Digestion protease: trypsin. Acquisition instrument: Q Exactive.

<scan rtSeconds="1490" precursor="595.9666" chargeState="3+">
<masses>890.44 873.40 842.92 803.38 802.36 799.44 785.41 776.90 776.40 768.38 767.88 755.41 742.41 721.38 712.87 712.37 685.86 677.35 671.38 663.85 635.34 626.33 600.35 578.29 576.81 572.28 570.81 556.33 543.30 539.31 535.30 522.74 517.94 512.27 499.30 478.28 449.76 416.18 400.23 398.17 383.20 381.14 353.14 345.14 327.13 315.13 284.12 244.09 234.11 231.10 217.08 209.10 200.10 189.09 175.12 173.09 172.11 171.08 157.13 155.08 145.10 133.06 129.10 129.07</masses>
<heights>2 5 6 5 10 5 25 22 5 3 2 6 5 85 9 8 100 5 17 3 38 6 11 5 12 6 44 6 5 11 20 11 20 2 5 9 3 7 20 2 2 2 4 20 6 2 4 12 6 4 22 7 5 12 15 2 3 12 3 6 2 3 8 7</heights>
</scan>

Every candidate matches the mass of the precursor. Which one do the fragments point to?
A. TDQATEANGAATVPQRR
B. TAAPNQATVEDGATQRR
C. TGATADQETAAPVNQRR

A
Matched b and y ions per candidate: 14 for A, 3 for B and 3 for C.

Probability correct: 0.99
Fragment annotation:
129.07	int GA
145.10	int AT-CO
155.08	int AT-H2O
172.11	int QA-CO
173.09	int AT
175.12	y1
189.09	a2
200.10	int QA
217.08	b2
231.10	int TE
244.09	int DQ
315.13	int DQA
327.13	b3-H2O
345.14	b3
398.17	b4-H2O
416.18	b4
449.76	y8++
478.28	y9++
535.30	y10++
539.31	y4-NH3
556.33	y4
570.81	y11++
626.33	y12-H2O++
635.34	y12++
677.35	y13-NH3++
685.86	y13++
712.37	y14-H2O++
712.87	y14-NH3++
721.38	y14++
776.40	y15-H2O++
776.90	y15-NH3++
785.41	y15++
842.92	y16++